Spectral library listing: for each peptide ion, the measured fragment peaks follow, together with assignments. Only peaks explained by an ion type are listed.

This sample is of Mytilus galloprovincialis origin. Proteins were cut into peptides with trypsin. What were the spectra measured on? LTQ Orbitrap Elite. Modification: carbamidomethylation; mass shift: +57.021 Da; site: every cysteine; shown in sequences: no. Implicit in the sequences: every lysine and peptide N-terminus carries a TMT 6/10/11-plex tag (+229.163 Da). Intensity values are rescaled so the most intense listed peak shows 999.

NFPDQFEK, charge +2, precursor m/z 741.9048
120.0804 [59] (imm(F))
230.1704 [999] (tag ion)
316.2182 [203] (a1)
341.1454 [140] (internal PDQ)
344.2132 [513] (b1)
376.2764 [202] (y1)
463.2863 [281] (a2)
488.2133 [26] (internal FPDQ)
491.2825 [146] (b2)
505.3184 [103] (y2)
652.3875 [87] (y3)
703.3599 [187] (b4)
763.4174 [35] (y4-NH3)
780.4476 [86] (y4)
831.4204 [103] (b5)
895.4666 [70] (y5)
992.5250 [152] (y6)
1139.5984 [30] (y7)
Match confidence: near certain, 99%